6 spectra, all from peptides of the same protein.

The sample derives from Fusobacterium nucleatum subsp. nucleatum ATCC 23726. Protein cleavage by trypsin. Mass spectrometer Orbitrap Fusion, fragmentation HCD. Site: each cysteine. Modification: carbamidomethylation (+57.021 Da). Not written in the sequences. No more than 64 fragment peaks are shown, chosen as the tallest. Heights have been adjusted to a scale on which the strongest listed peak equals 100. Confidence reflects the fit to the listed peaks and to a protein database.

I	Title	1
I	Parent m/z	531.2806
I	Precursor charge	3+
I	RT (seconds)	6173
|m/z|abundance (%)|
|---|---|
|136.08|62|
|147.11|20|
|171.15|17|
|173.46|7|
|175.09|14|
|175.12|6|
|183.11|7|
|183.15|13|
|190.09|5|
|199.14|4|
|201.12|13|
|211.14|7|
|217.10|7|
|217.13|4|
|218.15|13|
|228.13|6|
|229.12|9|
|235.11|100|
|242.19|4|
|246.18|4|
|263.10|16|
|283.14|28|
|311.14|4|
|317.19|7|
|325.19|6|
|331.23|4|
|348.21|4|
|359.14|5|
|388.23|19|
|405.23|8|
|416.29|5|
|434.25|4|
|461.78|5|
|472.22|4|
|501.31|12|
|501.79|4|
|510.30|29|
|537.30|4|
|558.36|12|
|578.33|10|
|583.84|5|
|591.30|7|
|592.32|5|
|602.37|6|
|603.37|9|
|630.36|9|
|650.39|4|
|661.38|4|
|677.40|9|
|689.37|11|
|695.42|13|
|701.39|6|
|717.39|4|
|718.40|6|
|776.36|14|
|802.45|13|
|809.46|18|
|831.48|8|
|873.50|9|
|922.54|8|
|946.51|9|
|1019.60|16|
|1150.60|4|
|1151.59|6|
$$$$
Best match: DFYFPLNHGGLLAK (confidence 99%)
What each peak is: 147.11 y1; 218.15 y2; 331.23 y3; 558.36 y6; 695.42 y7; 348.21 y7++; 809.46 y8; 405.23 y8++; 922.54 y9; 461.78 y9++; 1019.60 y10; 510.30 y10++; 583.84 y11++; 263.10 b2; 201.12 y2-NH3; 501.79 y10-NH3++; 235.11 a2; 183.15 PL-CO internal; 211.14 PL internal; 228.13 LN internal; 283.14 FY-CO internal; 311.14 FY internal; 325.19 PLN internal; 136.08 Y immonium

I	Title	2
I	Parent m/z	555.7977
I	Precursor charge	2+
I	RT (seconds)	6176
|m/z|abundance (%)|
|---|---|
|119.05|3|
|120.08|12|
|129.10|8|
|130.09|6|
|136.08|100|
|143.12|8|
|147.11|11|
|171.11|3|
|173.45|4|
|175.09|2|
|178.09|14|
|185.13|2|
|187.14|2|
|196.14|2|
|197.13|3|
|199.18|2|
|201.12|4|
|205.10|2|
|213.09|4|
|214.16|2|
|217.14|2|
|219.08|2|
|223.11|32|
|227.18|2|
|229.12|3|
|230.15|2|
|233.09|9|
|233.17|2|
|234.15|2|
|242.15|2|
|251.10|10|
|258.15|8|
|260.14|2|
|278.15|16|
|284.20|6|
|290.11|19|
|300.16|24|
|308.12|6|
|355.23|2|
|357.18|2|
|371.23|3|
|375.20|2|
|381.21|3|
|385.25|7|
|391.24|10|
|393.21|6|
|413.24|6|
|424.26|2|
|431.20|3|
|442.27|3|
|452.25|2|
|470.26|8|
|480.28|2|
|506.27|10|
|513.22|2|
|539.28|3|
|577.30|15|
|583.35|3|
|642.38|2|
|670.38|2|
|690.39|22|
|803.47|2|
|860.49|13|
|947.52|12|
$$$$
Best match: YSGILADIMK (confidence 99%)
What each peak is: 147.11 y1; 278.15 y2; 391.24 y3; 506.27 y4; 577.30 y5; 690.39 y6; 803.47 y7; 860.49 y8; 947.52 y9; 251.10 b2; 308.12 b3; 129.10 y1-H2O; 130.09 y1-NH3; 260.14 y2-H2O; 233.09 b2-H2O; 290.11 b3-H2O; 223.11 a2; 143.12 GI-CO internal; 171.11 GI internal; 185.13 LA internal; 199.18 IL-CO internal; 201.12 DI-CO internal; 227.18 IL internal; 229.12 DI internal; 258.15 SGI internal; 284.20 GIL internal; 300.16 LAD internal; 355.23 GILA internal; 371.23 SGIL internal; 413.24 ILAD internal; 431.20 ADIM internal; 136.08 Y immonium

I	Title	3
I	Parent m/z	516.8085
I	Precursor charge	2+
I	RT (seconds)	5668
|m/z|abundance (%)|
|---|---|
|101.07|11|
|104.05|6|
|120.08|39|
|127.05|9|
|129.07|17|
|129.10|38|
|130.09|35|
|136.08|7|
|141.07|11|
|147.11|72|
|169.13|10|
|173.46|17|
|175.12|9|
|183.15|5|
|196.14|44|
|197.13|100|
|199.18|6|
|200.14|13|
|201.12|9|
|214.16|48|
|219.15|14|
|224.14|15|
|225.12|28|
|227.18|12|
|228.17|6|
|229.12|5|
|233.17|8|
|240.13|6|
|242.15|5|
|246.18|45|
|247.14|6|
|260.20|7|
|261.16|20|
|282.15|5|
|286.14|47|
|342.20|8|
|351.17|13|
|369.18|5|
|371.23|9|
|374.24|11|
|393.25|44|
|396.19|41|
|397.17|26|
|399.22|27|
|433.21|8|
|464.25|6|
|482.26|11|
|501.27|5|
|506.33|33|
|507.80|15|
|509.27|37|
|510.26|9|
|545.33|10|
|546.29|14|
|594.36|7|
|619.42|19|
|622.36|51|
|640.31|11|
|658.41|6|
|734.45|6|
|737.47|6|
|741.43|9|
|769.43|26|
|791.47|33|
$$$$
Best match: QLGDILFVK (confidence 99%)
What each peak is: 147.11 y1; 246.18 y2; 393.25 y3; 506.33 y4; 619.42 y5; 734.45 y6; 791.47 y7; 242.15 b2; 129.10 y1-H2O; 130.09 y1-NH3; 228.17 y2-H2O; 224.14 b2-H2O; 225.12 b2-NH3; 282.15 b3-NH3; 396.19 b4-H2O; 397.17 b4-NH3; 509.27 b5-H2O; 510.26 b5-NH3; 622.36 b6-H2O; 769.43 b7-H2O; 101.07 a1; 214.16 a2; 507.80 precursor-H2O++; 199.18 IL-CO internal; 201.12 DI-CO internal; 219.15 FV-CO internal; 227.18 IL internal; 229.12 DI internal; 233.17 LF-CO internal; 247.14 FV internal; 261.16 LF internal; 286.14 LGD internal; 342.20 DIL internal; 374.24 ILF internal; 399.22 LGDI internal; 120.08 F immonium

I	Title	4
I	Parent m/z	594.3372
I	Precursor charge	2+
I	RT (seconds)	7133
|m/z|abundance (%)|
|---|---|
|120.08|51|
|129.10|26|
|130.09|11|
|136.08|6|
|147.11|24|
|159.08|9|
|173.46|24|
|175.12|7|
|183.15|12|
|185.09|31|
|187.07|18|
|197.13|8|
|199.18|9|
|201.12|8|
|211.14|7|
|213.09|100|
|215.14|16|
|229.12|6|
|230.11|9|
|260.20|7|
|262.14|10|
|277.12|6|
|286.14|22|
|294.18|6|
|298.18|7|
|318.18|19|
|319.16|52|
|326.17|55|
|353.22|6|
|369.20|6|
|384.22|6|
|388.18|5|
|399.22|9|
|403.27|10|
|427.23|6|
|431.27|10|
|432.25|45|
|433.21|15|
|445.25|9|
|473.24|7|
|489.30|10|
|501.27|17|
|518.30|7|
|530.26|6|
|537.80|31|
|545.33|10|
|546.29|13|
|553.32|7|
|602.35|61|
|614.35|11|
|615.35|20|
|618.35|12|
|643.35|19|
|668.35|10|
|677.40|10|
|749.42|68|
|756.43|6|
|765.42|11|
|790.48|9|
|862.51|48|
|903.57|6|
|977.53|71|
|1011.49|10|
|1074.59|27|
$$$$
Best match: IPDLFGLIGDK (confidence 99%)
What each peak is: 147.11 y1; 262.14 y2; 319.16 y3; 432.25 y4; 545.33 y5; 602.35 y6; 749.42 y7; 862.51 y8; 977.53 y9; 1074.59 y10; 537.80 y10++; 211.14 b2; 326.17 b3; 643.35 b6; 756.43 b7; 129.10 y1-H2O; 130.09 y1-NH3; 183.15 a2; 298.18 a3; 615.35 a6; 185.09 PD-CO internal; 201.12 DL-CO internal; 213.09 PD internal; 229.12 DL internal; 286.14 IGD internal; 318.18 LFG internal; 399.22 LIGD internal; 431.27 LFGL internal; 433.21 DLFG internal; 473.24 PDLF internal; 530.26 PDLFG internal; 120.08 F immonium
Apparently also in the isolation window: KSGDLLQEFFETQIK, 3+, precursor 594.98. Ions: 260.20 y2; 388.18 b4; 489.30 y4; 501.27 b5; 614.35 b6; 618.35 y5; 765.42 y6

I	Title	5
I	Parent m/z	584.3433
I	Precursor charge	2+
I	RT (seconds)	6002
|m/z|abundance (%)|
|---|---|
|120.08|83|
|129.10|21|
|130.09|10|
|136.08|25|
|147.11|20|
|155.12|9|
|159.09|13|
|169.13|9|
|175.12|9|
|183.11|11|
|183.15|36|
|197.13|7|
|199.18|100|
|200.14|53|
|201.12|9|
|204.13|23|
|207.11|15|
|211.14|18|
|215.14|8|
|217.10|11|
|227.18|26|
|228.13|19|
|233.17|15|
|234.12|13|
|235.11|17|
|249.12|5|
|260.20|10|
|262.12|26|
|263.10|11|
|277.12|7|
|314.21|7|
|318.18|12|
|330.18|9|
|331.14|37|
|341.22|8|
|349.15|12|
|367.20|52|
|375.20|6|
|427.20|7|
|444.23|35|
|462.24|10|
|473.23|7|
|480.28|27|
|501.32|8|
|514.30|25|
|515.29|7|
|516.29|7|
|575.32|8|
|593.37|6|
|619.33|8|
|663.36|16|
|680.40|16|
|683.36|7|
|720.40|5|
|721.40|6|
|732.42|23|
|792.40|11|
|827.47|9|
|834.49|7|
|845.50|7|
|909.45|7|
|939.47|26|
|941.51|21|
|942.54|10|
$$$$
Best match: IINFSIIYGK (confidence 99%)
What each peak is: 147.11 y1; 204.13 y2; 367.20 y3; 480.28 y4; 593.37 y5; 680.40 y6; 827.47 y7; 941.51 y8; 227.18 b2; 341.22 b3; 575.32 b5; 129.10 y1-H2O; 130.09 y1-NH3; 199.18 a2; 183.11 SI-H2O internal; 200.14 IN-CO internal; 201.12 SI internal; 207.11 FS-CO internal; 217.10 FS-H2O internal; 228.13 IN internal; 234.12 NF-CO internal; 235.11 FS internal; 262.12 NF internal; 314.21 SII internal; 331.14 NFS-H2O internal; 349.15 NFS internal; 375.20 INF internal; 462.24 INFS internal; 120.08 F immonium; 136.08 Y immonium

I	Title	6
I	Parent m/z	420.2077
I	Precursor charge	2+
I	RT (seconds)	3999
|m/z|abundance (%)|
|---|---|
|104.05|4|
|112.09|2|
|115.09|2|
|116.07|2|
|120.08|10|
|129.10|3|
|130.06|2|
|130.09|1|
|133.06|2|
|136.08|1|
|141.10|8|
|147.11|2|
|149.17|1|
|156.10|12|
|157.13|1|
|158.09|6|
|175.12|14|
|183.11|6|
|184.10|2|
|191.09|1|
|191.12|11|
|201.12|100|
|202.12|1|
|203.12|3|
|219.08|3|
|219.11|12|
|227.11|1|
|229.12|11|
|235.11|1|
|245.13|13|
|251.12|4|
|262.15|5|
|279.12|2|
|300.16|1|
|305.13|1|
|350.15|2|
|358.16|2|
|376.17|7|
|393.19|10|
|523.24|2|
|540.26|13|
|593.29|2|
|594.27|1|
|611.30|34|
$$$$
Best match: DIAFMSR (confidence 99%)
What each peak is: 175.12 y1; 262.15 y2; 393.19 y3; 540.26 y4; 611.30 y5; 229.12 b2; 300.16 b3; 158.09 y1-NH3; 245.13 y2-NH3; 376.17 y3-NH3; 523.24 y4-NH3; 593.29 y5-H2O; 594.27 y5-NH3; 201.12 a2; 191.09 MS-CO internal; 191.12 AF-CO internal; 219.08 MS internal; 219.11 AF internal; 251.12 FM-CO internal; 279.12 FM internal; 350.15 AFM internal; 104.05 M immonium; 112.09 R-NH3 immonium; 120.08 F immonium

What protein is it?
DNA polymerase I (polA, D5RBN6).

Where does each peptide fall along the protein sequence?
IPDLFGLIGDK (178-188), DIAFMSR (242-248), DFYFPLNHGGLLAK (378-391), QLGDILFVK (568-576), IINFSIIYGK (742-751), YSGILADIMK (878-887).

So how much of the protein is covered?
61 of 911 residues; coverage 7%.